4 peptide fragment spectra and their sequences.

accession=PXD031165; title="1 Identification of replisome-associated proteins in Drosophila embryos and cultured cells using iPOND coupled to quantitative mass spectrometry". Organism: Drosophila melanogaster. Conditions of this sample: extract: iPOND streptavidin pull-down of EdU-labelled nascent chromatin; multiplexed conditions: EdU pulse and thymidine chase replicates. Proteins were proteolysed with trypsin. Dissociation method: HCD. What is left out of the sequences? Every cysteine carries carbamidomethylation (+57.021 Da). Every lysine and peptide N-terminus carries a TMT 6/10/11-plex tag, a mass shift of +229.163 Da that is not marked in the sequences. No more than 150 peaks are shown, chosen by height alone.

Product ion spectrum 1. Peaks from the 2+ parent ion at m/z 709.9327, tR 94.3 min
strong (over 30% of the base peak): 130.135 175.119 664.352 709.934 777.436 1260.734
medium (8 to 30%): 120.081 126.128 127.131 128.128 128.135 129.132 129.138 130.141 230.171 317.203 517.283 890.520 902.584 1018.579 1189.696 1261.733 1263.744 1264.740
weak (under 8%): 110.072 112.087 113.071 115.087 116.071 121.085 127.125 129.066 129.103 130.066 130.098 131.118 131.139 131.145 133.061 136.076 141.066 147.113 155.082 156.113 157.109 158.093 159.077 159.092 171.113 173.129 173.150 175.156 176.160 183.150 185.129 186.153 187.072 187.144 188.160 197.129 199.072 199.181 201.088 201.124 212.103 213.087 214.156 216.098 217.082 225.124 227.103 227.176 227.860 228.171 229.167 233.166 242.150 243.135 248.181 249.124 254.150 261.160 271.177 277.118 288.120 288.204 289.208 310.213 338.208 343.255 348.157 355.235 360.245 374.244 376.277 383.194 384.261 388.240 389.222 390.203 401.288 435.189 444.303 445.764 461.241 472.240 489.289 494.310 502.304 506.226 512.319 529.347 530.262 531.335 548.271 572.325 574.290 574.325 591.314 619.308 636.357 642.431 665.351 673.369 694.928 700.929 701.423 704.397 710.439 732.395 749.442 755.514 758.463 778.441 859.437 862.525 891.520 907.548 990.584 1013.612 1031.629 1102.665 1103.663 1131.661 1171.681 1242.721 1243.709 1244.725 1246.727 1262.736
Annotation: 175.119 (y_1), 288.204 (y_2), 401.288 (y_3), 529.347 (y_4), 642.431 (y_5), 755.514 (y_6), 902.584 (y_7), 1031.629 (y_8), 1102.665 (y_9), 317.203 (b_1), 388.240 (b_2), 517.283 (b_3), 664.352 (b_4), 777.436 (b_5), 890.520 (b_6), 1018.579 (b_7), 1131.661 (b_8), 157.109 (y_1-H2O), 158.093 (y_1-NH3), 271.177 (y_2-NH3), 384.261 (y_3-NH3), 512.319 (y_4-NH3), 1013.612 (y_8-H2O), 289.208 (a_1), 360.245 (a_2), 489.289 (a_3), 636.357 (a_4), 749.442 (a_5), 862.525 (a_6), 990.584 (a_7), 1103.663 (a_8), 700.929 (prec-H2O++), 709.934 (prec++), 199.181 (int LL-CO), 201.088 (int AE), 214.156 (int LQ-CO), 227.176 (int LL), 233.166 (int FL-CO), 242.150 (int LQ), 249.124 (int EF-CO), 261.160 (int FL), 277.118 (int EF), 348.157 (int AEF), 355.235 (int LLQ), 374.244 (int FLL), 390.203 (int EFL), 461.241 (int AEFL), 502.304 (int FLLQ), 112.087 (immonium R-NH3), 120.081 (immonium F), 230.171 (intact tag), 126.128 (tag reporter), 127.125 (tag reporter), 127.131 (tag reporter), 128.128 (tag reporter), 128.135 (tag reporter), 129.132 (tag reporter), 129.138 (tag reporter), 130.135 (tag reporter), 130.141 (tag reporter), 131.139 (tag reporter), 131.145 (tag reporter), 121.085 (immonium F iso1), 665.351 (b_4 iso1), 710.439 (prec++ iso1), 778.441 (b_5 iso1), 891.520 (b_6 iso1)
Best candidate: SAEFLLQLLR, very high
Theoretical neutral mass: 1417.8496 Da
Share of listed intensity explained: 74%
Taxon: Drosophila melanogaster

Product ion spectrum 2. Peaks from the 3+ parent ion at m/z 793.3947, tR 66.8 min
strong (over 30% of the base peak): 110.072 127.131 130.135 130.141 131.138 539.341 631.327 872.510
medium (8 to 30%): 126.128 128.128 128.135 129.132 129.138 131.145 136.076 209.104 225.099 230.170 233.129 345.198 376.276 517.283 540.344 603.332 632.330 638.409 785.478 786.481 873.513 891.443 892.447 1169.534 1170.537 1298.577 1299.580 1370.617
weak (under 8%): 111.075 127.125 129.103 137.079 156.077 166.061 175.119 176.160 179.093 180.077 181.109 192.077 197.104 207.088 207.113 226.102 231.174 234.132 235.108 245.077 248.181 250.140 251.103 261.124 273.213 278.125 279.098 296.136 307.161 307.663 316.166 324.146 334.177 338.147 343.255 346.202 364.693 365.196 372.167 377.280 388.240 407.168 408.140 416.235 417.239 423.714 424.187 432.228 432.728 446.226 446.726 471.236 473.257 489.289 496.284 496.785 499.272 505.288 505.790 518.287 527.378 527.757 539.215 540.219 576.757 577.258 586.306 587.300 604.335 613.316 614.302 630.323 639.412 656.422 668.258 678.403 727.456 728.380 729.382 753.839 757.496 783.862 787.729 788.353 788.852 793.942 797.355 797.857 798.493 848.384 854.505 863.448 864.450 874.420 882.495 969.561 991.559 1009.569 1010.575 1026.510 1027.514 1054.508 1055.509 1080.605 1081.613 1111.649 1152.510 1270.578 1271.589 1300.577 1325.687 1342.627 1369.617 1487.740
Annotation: 376.276 (y_1), 539.341 (y_2), 638.409 (y_3), 785.478 (y_4), 872.510 (y_5), 1009.569 (y_6), 505.288 (y_6++), 1080.605 (y_7), 1487.740 (y_10), 345.198 (b_1), 416.235 (b_2), 517.283 (b_3), 631.327 (b_4), 728.380 (b_5), 891.443 (b_6), 1054.508 (b_7), 1169.534 (b_8), 1298.577 (b_9), 1369.617 (b_10), 753.839 (b_11++), 797.355 (b_12++), 854.505 (y_5-H2O), 991.559 (y_6-H2O), 496.284 (y_6-H2O++), 499.272 (b_3-H2O), 613.316 (b_4-H2O), 614.302 (b_4-NH3), 1152.510 (b_8-NH3), 788.353 (b_12-H2O++), 388.240 (a_2), 489.289 (a_3), 603.332 (a_4), 863.448 (a_6), 1026.510 (a_7), 1270.578 (a_9), 787.729 (prec-NH3+++), 181.109 (int AH-CO), 197.104 (int HS-CO), 207.088 (int HS-H2O), 207.113 (int SF-CO), 209.104 (int AH), 225.099 (int HS), 233.129 (int PY-CO), 235.108 (int SF), 245.077 (int DE), 251.103 (int YD-CO), 261.124 (int PY), 278.125 (int AHS-H2O), 279.098 (int YD), 296.136 (int AHS), 316.166 (int SFV-H2O), 334.177 (int SFV), 338.147 (int EAH), 372.167 (int HSF), 408.140 (int YDE), 424.187 (int PYY), 471.236 (int HSFV), 539.215 (int PYYD), 668.258 (int PYYDE), 110.072 (immonium H), 136.076 (immonium Y), 230.170 (intact tag), 126.128 (tag reporter), 127.125 (tag reporter), 127.131 (tag reporter), 128.128 (tag reporter), 128.135 (tag reporter), 129.132 (tag reporter), 129.138 (tag reporter), 130.135 (tag reporter), 130.141 (tag reporter), 131.138 (tag reporter), 131.145 (tag reporter), 111.075 (immonium H iso1), 137.079 (immonium Y iso1), 226.102 (int HS iso1), 231.174 (intact tag iso1), 234.132 (int PY-CO iso1), 346.202 (b_1 iso1), 377.280 (y_1 iso1), 417.239 (b_2 iso1), 496.785 (y_6-H2O++ iso1), 505.790 (y_6++ iso1), 518.287 (b_3 iso1), 540.219 (int PYYD iso1), 540.344 (y_2 iso1), 604.335 (a_4 iso1), 632.330 (b_4 iso1), 639.412 (y_3 iso1), 729.382 (b_5 iso1), 786.481 (y_4 iso1), 797.857 (b_12++ iso1), 864.450 (a_6 iso1), 873.513 (y_5 iso1), 892.447 (b_6 iso1), 1010.575 (y_6 iso1), 1027.514 (a_7 iso1), 1055.509 (b_7 iso1), 1081.613 (y_7 iso1), 1170.537 (b_8 iso1), 1271.589 (a_9 iso1), 1299.580 (b_9 iso1), 1300.577 (b_9 iso2), 1370.617 (b_10 iso1)
Best candidate: DATNPYYDEAHSFVYK, very high
Theoretical neutral mass: 2377.1632 Da
Share of listed intensity explained: 90%
Taxon: Drosophila melanogaster

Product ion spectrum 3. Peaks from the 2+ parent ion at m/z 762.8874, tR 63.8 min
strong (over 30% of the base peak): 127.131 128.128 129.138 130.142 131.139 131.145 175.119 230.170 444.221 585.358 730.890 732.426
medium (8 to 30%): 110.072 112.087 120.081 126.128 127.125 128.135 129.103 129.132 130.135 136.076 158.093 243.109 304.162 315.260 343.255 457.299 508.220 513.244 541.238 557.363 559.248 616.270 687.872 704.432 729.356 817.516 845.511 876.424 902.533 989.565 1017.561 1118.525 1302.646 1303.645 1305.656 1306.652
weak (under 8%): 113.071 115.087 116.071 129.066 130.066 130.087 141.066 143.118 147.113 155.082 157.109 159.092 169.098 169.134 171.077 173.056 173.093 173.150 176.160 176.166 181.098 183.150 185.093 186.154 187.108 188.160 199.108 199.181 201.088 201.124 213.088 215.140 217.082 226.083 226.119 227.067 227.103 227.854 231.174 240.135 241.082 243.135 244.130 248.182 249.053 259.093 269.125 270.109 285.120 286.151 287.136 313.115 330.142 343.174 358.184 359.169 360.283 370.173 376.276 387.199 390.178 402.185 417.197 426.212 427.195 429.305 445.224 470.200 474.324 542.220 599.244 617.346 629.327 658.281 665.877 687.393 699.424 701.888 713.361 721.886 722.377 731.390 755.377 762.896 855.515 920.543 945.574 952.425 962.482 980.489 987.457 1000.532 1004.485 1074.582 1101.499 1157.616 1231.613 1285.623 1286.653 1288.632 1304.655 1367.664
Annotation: 175.119 (y_1), 304.162 (y_2), 508.220 (y_4), 343.255 (b_1), 457.299 (b_2), 585.358 (b_3), 732.426 (b_4), 845.511 (b_5), 902.533 (b_6), 1017.561 (b_7), 1074.582 (b_8), 157.109 (y_1-H2O), 158.093 (y_1-NH3), 286.151 (y_2-H2O), 287.136 (y_2-NH3), 387.199 (y_3-CH4SO), 444.221 (y_4-CH4SO), 559.248 (y_5-CH4SO), 616.270 (y_6-CH4SO), 729.356 (y_7-CH4SO), 876.424 (y_8-CH4SO), 1004.485 (y_9-CH4SO), 1118.525 (y_10-CH4SO), 1000.532 (b_7-NH3), 1157.616 (b_9-CH4SO), 315.260 (a_1), 429.305 (a_2), 557.363 (a_3), 704.432 (a_4), 817.516 (a_5), 989.565 (a_7), 730.890 (prec-CH4SO++), 390.178 (int NQF), 112.087 (immonium R-NH3), 120.081 (immonium F), 230.170 (intact tag), 126.128 (tag reporter), 127.125 (tag reporter), 127.131 (tag reporter), 128.128 (tag reporter), 128.135 (tag reporter), 129.132 (tag reporter), 129.138 (tag reporter), 130.135 (tag reporter), 130.142 (tag reporter), 131.139 (tag reporter), 131.145 (tag reporter), 231.174 (intact tag iso1), 445.224 (y_4-CH4SO iso1), 731.390 (prec-CH4SO++ iso1)
Best candidate: INQFIGDGM(+15.99)ER, very high
Theoretical neutral mass: 1523.7605 Da
Share of listed intensity explained: 71%

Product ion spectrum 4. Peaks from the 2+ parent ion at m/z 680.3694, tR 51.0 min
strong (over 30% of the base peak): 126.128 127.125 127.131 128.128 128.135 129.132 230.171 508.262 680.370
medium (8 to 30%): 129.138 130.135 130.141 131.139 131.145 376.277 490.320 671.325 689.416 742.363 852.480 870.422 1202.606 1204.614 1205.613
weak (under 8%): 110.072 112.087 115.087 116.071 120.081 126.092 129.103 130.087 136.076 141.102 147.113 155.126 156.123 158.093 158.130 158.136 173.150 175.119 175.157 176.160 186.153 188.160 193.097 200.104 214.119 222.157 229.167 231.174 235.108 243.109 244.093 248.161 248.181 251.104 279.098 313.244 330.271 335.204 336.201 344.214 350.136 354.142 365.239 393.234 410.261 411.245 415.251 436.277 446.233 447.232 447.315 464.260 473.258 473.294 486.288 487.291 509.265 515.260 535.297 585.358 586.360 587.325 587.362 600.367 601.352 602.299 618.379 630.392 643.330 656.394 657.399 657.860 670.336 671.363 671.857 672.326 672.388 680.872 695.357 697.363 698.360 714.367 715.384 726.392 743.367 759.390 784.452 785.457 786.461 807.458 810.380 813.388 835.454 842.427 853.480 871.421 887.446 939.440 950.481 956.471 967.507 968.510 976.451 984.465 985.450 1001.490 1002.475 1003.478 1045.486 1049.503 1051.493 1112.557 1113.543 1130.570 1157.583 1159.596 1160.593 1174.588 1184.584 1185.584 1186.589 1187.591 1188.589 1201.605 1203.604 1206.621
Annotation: 376.277 (y_1), 490.320 (y_2), 618.379 (y_3), 689.416 (y_4), 852.480 (y_5), 967.507 (y_6), 393.234 (b_1), 508.262 (b_2), 671.325 (b_3), 742.363 (b_4), 870.422 (b_5), 984.465 (b_6), 473.294 (y_2-NH3), 600.367 (y_3-H2O), 601.352 (y_3-NH3), 672.388 (y_4-NH3), 835.454 (y_5-NH3), 950.481 (y_6-NH3), 365.239 (a_1), 643.330 (a_3), 714.367 (a_4), 842.427 (a_5), 956.471 (a_6), 671.363 (prec-H2O++), 671.857 (prec-NH3++), 680.370 (prec++), 200.104 (int AQ), 235.108 (int YA), 243.109 (int QN), 251.104 (int DY-CO), 279.098 (int DY), 350.136 (int DYA), 136.076 (immonium Y), 230.171 (intact tag), 126.128 (tag reporter), 127.125 (tag reporter), 127.131 (tag reporter), 128.128 (tag reporter), 128.135 (tag reporter), 129.132 (tag reporter), 129.138 (tag reporter), 130.135 (tag reporter), 130.141 (tag reporter), 131.139 (tag reporter), 131.145 (tag reporter), 231.174 (intact tag iso1), 509.265 (b_2 iso1), 672.326 (b_3 iso1), 680.872 (prec++ iso1), 743.367 (b_4 iso1), 853.480 (y_5 iso1), 871.421 (b_5 iso1), 968.510 (y_6 iso1)
Best candidate: YDYAQNK, very high
Theoretical neutral mass: 1358.7236 Da
Share of listed intensity explained: 82%